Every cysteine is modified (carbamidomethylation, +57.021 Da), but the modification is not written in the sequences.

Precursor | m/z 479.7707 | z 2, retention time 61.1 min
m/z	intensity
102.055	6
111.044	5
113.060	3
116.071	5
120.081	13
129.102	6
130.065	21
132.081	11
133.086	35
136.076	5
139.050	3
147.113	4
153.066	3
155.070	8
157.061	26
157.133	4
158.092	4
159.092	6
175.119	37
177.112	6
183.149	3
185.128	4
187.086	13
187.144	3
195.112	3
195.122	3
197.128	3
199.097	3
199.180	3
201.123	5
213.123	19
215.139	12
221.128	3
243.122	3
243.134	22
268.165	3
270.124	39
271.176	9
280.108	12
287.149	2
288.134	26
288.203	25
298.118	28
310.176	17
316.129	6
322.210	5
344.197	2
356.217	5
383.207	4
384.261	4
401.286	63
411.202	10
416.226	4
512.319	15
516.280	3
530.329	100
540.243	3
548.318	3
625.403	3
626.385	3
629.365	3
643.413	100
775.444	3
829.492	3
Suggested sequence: EWLELLR [99%]
Modifications: none; Mass error: -1.6 ppm; Matched intensity: 60%; Bonds covered: 6 of 6; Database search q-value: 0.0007; Species: Mus musculus; Neutral mass: 957.527 Da; Order taken from the database: none
Explained peaks:
102.055	6	a1
111.044	5	n/a
113.060	3	n/a
116.071	5	n/a
120.081	13	n/a
129.102	6	n/a
130.065	21	n/a
132.081	11	n/a
133.086	35	n/a
136.076	5	n/a
139.050	3	n/a
147.113	4	n/a
153.066	3	n/a
155.070	8	n/a
157.061	26	n/a
157.133	4	n/a
158.092	4	y1-NH3
159.092	6	Imm-W
175.119	37	y1
177.112	6	n/a
183.149	3	n/a
185.128	4	n/a
187.086	13	n/a
187.144	3	n/a
195.112	3	n/a
195.122	3	n/a
197.128	3	n/a
199.097	3	n/a
199.180	3	n/a
201.123	5	n/a
213.123	19	n/a
215.139	12	internal-LE-CO
221.128	3	n/a
243.122	3	n/a
243.134	22	internal-LE
268.165	3	n/a
270.124	39	n/a
271.176	9	y2-NH3
280.108	12	n/a
287.149	2	n/a
288.134	26	a2
288.203	25	y2
298.118	28	b2-H2O
310.176	17	n/a
316.129	6	b2
322.210	5	y5++
344.197	2	n/a
356.217	5	internal-LEL
383.207	4	n/a
384.261	4	y3-NH3
401.286	63	y3
411.202	10	b3-H2O
416.226	4	n/a
512.319	15	y4-H2O
516.280	3	n/a
530.329	100	y4
540.243	3	b4-H2O
548.318	3	n/a
625.403	3	y5-H2O
626.385	3	y5-NH3
629.365	3	n/a
643.413	100	y5
775.444	3	n/a
829.492	3	y6

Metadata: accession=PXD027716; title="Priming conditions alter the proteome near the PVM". In terms of species, the sample is from Mus musculus. The study maps proteins near the Toxoplasma gondii parasitophorous vacuole membrane in infected mouse bone marrow-derived dendritic cells primed in different ways (unprimed, Pam3CSK4, IFN gamma, IFN gamma plus Pam3CSK4). Vacuole membrane regions or GBP2-positive vacuole regions were photo-biotinylated by AutoSTOMP, enriched and identified by label-free proteomics. Only one run is deposited here. Enzyme: trypsin. Mass spectrometer Q Exactive HF, fragmentation HCD.